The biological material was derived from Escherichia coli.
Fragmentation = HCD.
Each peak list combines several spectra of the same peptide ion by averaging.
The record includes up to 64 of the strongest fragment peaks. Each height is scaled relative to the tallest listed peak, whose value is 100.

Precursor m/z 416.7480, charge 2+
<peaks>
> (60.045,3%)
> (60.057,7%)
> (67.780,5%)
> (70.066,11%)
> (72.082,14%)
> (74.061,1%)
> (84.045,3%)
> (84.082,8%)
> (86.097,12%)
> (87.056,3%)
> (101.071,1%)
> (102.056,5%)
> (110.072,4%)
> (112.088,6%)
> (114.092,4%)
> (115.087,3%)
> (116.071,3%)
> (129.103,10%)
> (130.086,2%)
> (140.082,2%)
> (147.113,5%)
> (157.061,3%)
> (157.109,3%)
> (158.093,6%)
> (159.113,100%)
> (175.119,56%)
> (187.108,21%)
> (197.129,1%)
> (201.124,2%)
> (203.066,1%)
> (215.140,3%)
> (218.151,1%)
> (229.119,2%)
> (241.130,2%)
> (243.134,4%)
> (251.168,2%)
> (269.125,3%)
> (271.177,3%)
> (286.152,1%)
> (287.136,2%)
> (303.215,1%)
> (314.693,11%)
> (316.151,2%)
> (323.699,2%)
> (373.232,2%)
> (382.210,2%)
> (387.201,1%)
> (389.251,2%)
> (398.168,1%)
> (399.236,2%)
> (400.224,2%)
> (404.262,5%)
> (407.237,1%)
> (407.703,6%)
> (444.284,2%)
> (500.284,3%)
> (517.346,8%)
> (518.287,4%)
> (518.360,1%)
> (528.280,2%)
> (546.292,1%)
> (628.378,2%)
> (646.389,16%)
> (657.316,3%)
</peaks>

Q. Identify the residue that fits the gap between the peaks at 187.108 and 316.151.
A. The separation is 129.043, consistent with glutamate (E) at residue mass 129.043.

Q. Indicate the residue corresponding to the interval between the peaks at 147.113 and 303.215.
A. The residue mass of arginine (R) is 156.101, which matches the gap of 156.102.

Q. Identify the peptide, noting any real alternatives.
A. SVELTRK
Conf.: 99%

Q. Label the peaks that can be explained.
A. 60.045 a1, 72.082 imm V, 74.061 imm T, 84.045 imm E-H2O, 84.082 imm K-NH3, 86.097 imm L/I, 102.056 imm E, 112.088 imm R-NH3, 129.103 y1-H2O, 130.086 y1-NH3, 147.113 y1, 159.113 a2, 187.108 b2, 197.129 internal LT-H2O, 201.124 internal VE-CO, 215.140 internal LT, 229.119 internal VE, 243.134 internal EL, 303.215 y2, 314.693 y5-H2O(2+), 316.151 b3, 323.699 y5(2+), 373.232 y6(2+), 404.262 y3, 500.284 internal ELTR, 517.346 y4, 628.378 y5-H2O, 646.389 y5

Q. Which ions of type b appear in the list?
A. b2 and b3.